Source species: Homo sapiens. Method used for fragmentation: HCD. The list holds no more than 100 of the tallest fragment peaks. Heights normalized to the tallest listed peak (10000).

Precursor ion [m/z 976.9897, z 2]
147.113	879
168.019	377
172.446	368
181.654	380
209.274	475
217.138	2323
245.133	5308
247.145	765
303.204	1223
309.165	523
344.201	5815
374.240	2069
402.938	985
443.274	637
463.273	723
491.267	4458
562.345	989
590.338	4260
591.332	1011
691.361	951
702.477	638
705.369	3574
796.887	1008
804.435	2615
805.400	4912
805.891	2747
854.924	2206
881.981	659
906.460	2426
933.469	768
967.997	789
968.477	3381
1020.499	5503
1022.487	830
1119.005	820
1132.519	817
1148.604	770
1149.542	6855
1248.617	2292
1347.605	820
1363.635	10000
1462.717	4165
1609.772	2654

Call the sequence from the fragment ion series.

Neutral mass 1951.965 Da (precursor m/z 976.9897, 2+).

y series, read from the C-terminus, starting from water plus a proton (19.018):
y1 147.113: +128.095 = K
y? 303.204: +156.091 = a gap that fits R, or G + V (order open)
y? 374.240: +71.036 = A
y? 691.361: +317.121 = a gap that fits M + W (order open)
y? 805.400: +114.039 = N
y? 906.460: +101.060 = T
y? 1020.499: +114.039 = N
y? 1149.542: +129.043 = E
y? 1248.617: +99.075 = V
y? 1462.717: +214.100 = a gap that fits D + V (order open)
y? 1609.772: +147.055 = F
What is left from the last y ion to MH+: 343.20 = an unread stretch

Reading the b ions from the N-terminus, with a proton (1.007) as the start:
b2 245.133: +244.126 = a gap that fits F + P, or L/I + M (order open)
b3 344.201: +99.068 = V
b4 491.267: +147.066 = F
b5 590.338: +99.071 = V
b6 705.369: +115.031 = D
b7 804.435: +99.066 = V
b8 933.469: +129.034 = E

That gives [244.126]VFVDVENTN[317.121]A[156.091]K; these steps do not settle the rest.

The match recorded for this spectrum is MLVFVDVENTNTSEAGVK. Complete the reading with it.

ML accounts for the 244.126 gap (calc. 244.125).
TSE accounts for the 317.121 gap (calc. 317.122).
GV accounts for the 156.091 gap (calc. 156.090).
Whole peptide: calculated 1951.956 Da, measured 1951.965.

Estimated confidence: 0.99
Explained peaks: {"147.11": "y1+", "217.14": "a2+", "245.13": "b2+", "247.15": "internal VF", "303.20": "y3+", "344.20": "b3+", "374.24": "y4+", "463.27": "a4+", "491.27": "b4+", "562.35": "a5+", "590.34": "b5+", "691.36": "y7+", "705.37": "b6+", "796.89": "y15-NH3++", "804.44": "b7+", "805.40": "y8+", "854.92": "y16++", "906.46": "y9+", "933.47": "b8+", "968.48": "p-NH3++", "1020.50": "y10+", "1132.52": "y11-NH3+", "1149.54": "y11+", "1248.62": "y12+", "1462.72": "y14+", "1609.77": "y15+"}